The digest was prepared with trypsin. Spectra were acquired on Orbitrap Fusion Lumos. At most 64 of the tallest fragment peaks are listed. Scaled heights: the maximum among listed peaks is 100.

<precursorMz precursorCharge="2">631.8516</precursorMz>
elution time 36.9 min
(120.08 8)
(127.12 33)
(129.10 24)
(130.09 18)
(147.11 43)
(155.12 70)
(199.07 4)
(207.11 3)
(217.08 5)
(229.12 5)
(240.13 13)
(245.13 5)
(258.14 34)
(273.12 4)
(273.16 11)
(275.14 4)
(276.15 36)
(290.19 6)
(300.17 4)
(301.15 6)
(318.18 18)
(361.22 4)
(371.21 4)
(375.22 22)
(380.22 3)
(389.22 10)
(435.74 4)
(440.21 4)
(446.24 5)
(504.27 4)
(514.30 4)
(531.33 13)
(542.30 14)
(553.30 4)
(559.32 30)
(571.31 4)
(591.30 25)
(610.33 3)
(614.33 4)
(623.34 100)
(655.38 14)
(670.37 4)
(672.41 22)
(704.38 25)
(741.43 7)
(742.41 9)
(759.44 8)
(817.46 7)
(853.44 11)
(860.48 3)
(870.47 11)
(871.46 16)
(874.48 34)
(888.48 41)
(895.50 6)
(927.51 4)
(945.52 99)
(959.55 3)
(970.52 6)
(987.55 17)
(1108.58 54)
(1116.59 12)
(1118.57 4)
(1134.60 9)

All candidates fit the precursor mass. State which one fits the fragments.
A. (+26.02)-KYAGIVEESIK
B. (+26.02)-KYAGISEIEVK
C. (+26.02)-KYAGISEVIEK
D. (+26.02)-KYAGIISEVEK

D, (+26.02)-KYAGIISEVEK. Number of matched b and y ions: 12 for A, 14 for B, 14 for C and 21 for D.

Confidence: 0.90
Peak annotations: y1 at 147.11; y2 at 276.15; y3 at 375.22; y4 at 504.27; y5 at 591.30; y6 at 704.38; y7 at 817.46; y8 at 874.48; y9 at 945.52; y10 at 1108.58; b1 at 155.12; b2 at 318.18; b3 at 389.22; b4 at 446.24; b5 at 559.32; b6 at 672.41; b7 at 759.44; b7(2+) at 380.22; b8 at 888.48; b9 at 987.55; b10 at 1116.59; y1-18 at 129.10; y1-17 at 130.09; y2-18 at 258.14; y9-18 at 927.51; b2-18 at 300.17; b2-17 at 301.15; b3-18 at 371.21; b5-17 at 542.30; b6-17 at 655.38; b7-18 at 741.43; b7-17 at 742.41; b8-18 at 870.47; b8-17 at 871.46; b8-18(2+) at 435.74; b9-17 at 970.52; a1 at 127.12; a2 at 290.19; a3 at 361.22; a5 at 531.33; a8 at 860.48; a9 at 959.55; precursor-17(2+) at 623.34; int SE-18 at 199.07; int SE at 217.08; int EV at 229.12